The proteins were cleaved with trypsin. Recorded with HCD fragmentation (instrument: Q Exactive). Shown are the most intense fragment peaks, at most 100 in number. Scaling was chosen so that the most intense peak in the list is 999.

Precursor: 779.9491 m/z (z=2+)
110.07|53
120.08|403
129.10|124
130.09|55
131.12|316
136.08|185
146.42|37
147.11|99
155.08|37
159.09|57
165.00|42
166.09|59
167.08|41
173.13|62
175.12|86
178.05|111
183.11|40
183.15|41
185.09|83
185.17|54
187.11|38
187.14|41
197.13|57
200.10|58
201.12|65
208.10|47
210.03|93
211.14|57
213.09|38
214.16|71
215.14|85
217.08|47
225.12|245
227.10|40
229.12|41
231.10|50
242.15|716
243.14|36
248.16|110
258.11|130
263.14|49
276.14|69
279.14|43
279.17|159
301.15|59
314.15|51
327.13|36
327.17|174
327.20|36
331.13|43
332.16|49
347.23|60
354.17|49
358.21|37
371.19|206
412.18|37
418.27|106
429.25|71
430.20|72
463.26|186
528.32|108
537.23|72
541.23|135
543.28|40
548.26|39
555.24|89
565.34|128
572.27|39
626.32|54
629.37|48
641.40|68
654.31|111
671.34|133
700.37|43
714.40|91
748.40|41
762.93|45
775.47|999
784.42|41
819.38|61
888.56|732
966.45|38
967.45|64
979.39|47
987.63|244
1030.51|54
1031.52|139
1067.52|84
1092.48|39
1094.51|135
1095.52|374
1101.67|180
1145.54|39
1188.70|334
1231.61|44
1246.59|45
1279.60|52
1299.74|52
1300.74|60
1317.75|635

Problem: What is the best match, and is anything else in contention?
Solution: LQESNVLPIFAVTK (0.99)

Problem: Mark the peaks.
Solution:
147.11 y1
248.16 y2
347.23 y3
418.27 y4
565.34 y5
775.47 y7
888.56 y8
987.63 y9
1101.67 y10
1188.70 y11
1317.75 y12
242.15 b2
371.19 b3
572.27 b5
671.34 b6
784.42 b7
129.10 y1-18
130.09 y1-17
1299.74 y12-18
714.40 y13-18(2+)
225.12 b2-17
354.17 b3-17
555.24 b5-17
654.31 b6-17
214.16 a2
173.13 internal VT-28
183.11 internal VT-18
183.15 internal LP-28
201.12 internal VT
211.14 internal LP
217.08 internal ES
258.11 internal QE
301.15 internal SNV
327.20 internal NVL
331.13 internal ESN
358.21 internal PIF
429.25 internal PIFA
430.20 internal ESNV
528.32 internal PIFAV
629.37 internal PIFAVT
120.08 imm. F
1300.74 y12-18 13C

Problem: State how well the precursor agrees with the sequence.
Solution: Compared with the calculated m/z (779.9456), the error amounts to +4.5 ppm.